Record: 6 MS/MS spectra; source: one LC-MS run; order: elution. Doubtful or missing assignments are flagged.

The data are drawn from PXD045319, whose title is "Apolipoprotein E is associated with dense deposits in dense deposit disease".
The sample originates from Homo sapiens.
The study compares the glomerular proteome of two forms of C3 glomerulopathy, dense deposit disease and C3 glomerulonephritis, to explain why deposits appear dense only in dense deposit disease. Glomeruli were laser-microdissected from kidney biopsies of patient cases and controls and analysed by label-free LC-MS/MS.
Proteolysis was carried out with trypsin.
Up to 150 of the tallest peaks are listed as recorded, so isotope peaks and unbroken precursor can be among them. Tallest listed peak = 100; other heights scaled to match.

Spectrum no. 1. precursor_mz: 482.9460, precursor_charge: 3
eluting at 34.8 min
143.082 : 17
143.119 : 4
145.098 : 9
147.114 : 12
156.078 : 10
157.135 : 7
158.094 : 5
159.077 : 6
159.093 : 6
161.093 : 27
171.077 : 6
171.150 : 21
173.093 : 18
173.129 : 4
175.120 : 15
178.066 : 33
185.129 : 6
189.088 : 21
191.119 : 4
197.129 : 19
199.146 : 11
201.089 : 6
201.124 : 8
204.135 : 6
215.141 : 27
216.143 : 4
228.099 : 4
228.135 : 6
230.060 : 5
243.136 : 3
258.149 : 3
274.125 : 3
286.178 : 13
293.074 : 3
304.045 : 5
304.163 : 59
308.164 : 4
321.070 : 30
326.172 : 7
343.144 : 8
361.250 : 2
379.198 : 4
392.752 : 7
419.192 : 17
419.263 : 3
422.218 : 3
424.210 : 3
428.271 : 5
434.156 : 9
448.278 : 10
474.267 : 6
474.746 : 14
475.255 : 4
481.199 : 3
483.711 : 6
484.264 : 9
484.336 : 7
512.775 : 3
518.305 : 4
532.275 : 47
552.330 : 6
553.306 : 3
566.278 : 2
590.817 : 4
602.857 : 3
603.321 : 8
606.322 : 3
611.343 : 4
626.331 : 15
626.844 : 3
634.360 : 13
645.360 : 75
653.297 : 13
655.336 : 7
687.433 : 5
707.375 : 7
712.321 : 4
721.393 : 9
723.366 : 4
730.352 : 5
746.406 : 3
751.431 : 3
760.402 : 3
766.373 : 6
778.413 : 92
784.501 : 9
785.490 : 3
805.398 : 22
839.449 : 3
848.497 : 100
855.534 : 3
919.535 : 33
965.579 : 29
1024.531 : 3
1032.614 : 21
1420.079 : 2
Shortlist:
- EITALAPSIM[Dioxidation]KIK - strong, 90%
Molecular formula: C64H115N15O20S
Organism: Homo sapiens
Measured neutral mass: 1445.816 Da
Annotation: [(147.114, "y1"), (215.141, "a2"), (216.143, "a2 M+1"), (243.136, "b2"), (326.172, "b3-H2O"), (552.330, "y10(2+)"), (602.857, "y11(2+)"), (848.497, "y7"), (919.535, "y8"), (1032.614, "y9")]

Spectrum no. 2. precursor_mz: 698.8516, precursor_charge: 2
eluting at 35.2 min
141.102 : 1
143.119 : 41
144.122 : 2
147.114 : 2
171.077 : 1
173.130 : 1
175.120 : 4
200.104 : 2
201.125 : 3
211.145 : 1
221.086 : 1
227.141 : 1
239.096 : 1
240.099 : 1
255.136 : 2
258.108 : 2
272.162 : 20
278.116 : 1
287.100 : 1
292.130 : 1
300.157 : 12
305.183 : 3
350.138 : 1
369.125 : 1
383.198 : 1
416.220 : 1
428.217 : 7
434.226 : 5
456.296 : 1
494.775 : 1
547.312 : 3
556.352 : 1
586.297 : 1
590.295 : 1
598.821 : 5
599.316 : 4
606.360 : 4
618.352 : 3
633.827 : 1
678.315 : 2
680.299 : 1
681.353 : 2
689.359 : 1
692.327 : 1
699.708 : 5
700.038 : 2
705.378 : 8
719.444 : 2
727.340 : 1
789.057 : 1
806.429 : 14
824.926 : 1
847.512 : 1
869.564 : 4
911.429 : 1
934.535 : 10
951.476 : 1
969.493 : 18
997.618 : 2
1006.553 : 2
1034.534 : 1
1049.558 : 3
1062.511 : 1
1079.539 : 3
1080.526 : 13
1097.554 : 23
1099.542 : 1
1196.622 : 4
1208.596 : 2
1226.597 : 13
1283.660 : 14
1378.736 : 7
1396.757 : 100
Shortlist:
- [Carbamidomethyl]-LEQYTSAIEGTK - moderate, 70%
Measured neutral mass: 1395.689 Da
Annotation: [(143.119, "a1"), (144.122, "a1 M+1"), (147.114, "y1"), (240.099, "internal EQ-H2O"), (258.108, "internal EQ"), (272.162, "a2"), (292.130, "internal QY"), (300.157, "b2"), (305.183, "y3"), (416.220, "y4-H2O"), (428.217, "b3"), (434.226, "y4"), (547.312, "y5"), (618.352, "y6"), (692.327, "b5"), (705.378, "y7"), (806.429, "y8"), (951.476, "y9-H2O"), (969.493, "y9"), (1079.539, "y10-H2O"), (1080.526, "y10-NH3"), (1097.554, "y10"), (1208.596, "y11-H2O"), (1226.597, "y11")]

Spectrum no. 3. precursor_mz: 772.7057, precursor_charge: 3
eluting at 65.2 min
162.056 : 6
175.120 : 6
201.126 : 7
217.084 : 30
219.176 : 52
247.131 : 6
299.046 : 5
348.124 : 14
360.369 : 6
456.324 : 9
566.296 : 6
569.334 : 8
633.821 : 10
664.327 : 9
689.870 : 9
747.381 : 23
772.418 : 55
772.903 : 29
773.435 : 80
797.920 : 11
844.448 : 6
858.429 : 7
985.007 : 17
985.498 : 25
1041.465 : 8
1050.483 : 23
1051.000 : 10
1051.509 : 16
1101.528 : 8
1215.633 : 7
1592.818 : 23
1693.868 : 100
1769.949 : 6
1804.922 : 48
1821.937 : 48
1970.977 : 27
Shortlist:
- TDMFQTVDLFEGK[Methyl]DMAAVQR - very weak, 30%
- TDMFQTVDLFE[Methyl]GKDMAAVQR - very weak, 5%
The fragments leave the site open.
Measured neutral mass: 2315.095 Da
Annotation (best match): [(175.120, "y1"), (201.126, "internal TV"), (217.084, "b2"), (348.124, "b3"), (689.870, "y12(2+)"), (747.381, "y13(2+)"), (985.007, "y17(2+)"), (1101.528, "y10-NH3"), (1592.818, "y14"), (1693.868, "y15"), (1804.922, "y16-NH3"), (1821.937, "y16")]

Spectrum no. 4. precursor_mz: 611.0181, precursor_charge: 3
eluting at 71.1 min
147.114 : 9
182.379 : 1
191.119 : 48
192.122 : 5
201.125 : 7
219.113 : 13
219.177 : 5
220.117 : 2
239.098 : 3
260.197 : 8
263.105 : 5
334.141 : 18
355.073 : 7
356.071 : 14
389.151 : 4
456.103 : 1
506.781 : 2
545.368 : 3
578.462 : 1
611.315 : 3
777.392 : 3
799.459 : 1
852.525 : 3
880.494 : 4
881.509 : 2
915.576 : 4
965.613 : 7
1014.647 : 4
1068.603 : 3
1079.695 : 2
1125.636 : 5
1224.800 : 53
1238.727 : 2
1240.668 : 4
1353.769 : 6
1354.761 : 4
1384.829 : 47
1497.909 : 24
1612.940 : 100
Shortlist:
- AFDIC[Carbamidomethyl]PLVK[Methyl]IDTALIK - moderate, 75%
- AFDIC[Carbamidomethyl]PLVKID[Methyl]TALIK - very weak, 10%
The fragments leave the site open.
Organism: Homo sapiens
Measured neutral mass: 1830.032 Da
Annotation (best match): [(147.114, "y1"), (191.119, "a2"), (192.122, "a2 M+1"), (219.113, "b2"), (220.117, "b2 M+1"), (260.197, "y2"), (263.105, "internal FD"), (334.141, "b3"), (389.151, "internal DIC[Carbamidomethyl]"), (545.368, "y5"), (880.494, "y15(2+)"), (915.576, "y8"), (1014.647, "y9"), (1224.800, "y11"), (1384.829, "y12"), (1497.909, "y13"), (1612.940, "y14")]

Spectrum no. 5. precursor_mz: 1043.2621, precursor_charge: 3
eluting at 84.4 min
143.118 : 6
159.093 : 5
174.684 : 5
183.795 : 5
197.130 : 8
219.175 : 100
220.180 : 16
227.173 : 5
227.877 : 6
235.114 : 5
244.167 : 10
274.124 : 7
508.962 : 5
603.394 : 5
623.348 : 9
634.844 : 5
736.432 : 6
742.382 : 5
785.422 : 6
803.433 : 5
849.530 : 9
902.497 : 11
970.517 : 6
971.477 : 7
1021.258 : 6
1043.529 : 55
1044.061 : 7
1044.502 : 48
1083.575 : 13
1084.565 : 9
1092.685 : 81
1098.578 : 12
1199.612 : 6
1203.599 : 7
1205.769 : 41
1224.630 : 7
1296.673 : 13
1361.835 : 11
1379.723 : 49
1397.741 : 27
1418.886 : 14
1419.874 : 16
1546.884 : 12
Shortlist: none found
Measured neutral mass: 3126.764 Da

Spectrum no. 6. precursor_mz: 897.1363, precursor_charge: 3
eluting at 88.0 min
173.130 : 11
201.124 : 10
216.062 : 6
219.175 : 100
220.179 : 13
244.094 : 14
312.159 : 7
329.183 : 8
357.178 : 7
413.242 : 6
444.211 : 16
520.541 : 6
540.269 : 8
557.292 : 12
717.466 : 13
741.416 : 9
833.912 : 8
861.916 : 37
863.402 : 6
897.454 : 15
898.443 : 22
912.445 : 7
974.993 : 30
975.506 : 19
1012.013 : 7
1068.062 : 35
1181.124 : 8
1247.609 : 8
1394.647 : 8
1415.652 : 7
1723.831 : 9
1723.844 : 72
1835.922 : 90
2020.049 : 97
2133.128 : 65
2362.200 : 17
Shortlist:
- SLQDIIAILGMDELSEEDK[Methyl]LTVSR - very weak, 35%
Measured neutral mass: 2688.387 Da
Annotation: [(173.130, "a2"), (201.124, "b2"), (244.094, "internal QD"), (312.159, "b3-NH3"), (329.183, "b3"), (357.178, "internal LQD"), (413.242, "internal DIIA"), (444.211, "b4"), (540.269, "b5-NH3"), (557.292, "b5"), (717.466, "y6"), (741.416, "b7"), (861.916, "y15(2+)"), (974.993, "y17(2+)"), (1181.124, "y21(2+)"), (1835.922, "y16"), (2020.049, "y18"), (2133.128, "y19")]